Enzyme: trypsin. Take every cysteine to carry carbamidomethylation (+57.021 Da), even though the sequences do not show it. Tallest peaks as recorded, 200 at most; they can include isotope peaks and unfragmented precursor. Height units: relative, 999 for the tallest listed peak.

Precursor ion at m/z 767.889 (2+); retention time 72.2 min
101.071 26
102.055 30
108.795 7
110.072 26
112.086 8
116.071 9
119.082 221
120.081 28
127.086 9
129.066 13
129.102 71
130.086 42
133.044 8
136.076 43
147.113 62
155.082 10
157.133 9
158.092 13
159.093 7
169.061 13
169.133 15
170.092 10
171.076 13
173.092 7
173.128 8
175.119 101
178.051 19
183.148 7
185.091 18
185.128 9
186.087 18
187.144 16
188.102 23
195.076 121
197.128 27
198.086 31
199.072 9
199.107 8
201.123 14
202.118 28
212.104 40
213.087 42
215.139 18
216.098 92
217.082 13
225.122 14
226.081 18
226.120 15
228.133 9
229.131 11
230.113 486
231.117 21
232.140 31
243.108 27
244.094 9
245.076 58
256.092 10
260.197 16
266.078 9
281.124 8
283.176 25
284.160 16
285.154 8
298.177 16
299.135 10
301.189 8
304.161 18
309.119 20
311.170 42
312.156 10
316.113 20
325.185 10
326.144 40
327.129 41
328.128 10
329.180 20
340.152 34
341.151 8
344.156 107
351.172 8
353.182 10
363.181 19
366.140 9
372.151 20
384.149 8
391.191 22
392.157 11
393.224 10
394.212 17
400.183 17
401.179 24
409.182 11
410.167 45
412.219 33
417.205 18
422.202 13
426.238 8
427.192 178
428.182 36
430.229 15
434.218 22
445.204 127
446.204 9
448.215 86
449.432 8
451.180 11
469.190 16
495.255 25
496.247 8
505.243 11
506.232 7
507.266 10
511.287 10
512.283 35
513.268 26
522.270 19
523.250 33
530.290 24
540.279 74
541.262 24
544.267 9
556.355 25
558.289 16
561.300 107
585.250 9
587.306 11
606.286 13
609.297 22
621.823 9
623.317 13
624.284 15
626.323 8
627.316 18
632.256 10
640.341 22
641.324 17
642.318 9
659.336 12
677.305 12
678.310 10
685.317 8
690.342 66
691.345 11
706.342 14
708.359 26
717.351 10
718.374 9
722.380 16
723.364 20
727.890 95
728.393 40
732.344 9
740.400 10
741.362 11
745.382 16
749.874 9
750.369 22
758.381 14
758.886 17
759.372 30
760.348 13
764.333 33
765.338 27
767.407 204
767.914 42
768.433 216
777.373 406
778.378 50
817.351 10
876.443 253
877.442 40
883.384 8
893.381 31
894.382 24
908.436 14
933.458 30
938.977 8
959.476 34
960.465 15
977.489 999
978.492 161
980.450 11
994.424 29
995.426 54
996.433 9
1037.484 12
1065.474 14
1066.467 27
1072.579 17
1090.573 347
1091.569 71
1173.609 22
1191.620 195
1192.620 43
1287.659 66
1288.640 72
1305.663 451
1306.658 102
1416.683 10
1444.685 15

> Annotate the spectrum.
{"175.119": "y1", "304.161": "y2", "391.191": "y3", "448.215": "y4", "561.300": "y5", "690.342": "y6", "777.373": "y7", "876.443": "y8", "977.489": "y9", "1090.573": "y10", "1191.620": "y11", "1305.663": "y12", "230.113": "b2", "344.156": "b3", "445.204": "b4", "558.289": "b5", "659.336": "b6", "158.092": "y1-NH3", "544.267": "y5-NH3", "760.348": "y7-NH3", "959.476": "y9-H2O", "960.465": "y9-NH3", "1173.609": "y11-H2O", "587.306": "y11-H2O++", "1287.659": "y12-H2O", "1288.640": "y12-NH3", "708.359": "y13-H2O++", "212.104": "b2-H2O", "213.087": "b2-NH3", "326.144": "b3-H2O", "327.129": "b3-NH3", "427.192": "b4-H2O", "428.182": "b4-NH3", "540.279": "b5-H2O", "541.262": "b5-NH3", "641.324": "b6-H2O", "740.400": "b7-H2O", "202.118": "a2", "530.290": "a5", "758.886": "prec-H2O++", "759.372": "prec-NH3++", "173.128": "internal TV-CO", "187.144": "internal TI-CO", "188.102": "internal NT-CO", "197.128": "internal TI-H2O", "198.086": "internal NT-H2O", "199.072": "internal SE-H2O", "201.123": "internal TV", "215.139": "internal TI", "216.098": "internal NT", "217.082": "internal SE", "243.108": "internal QN", "311.170": "internal NTI-H2O", "329.180": "internal NTI", "430.229": "internal NTIT", "101.071": "immonium Q", "102.055": "immonium E", "112.086": "immonium R-NH3", "231.117": "b2 isotope", "446.204": "b4 isotope", "691.345": "y6 isotope", "778.378": "y7 isotope", "877.442": "y8 isotope", "978.492": "y9 isotope", "1091.569": "y10 isotope", "1192.620": "y11 isotope", "1306.658": "y12 isotope"}

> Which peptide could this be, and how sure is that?
TQNTITVSELGSER (99%)

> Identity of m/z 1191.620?
m/z 1191.620 represents y11, namely the last 11 residues (TITVSELGSER), charge 1+.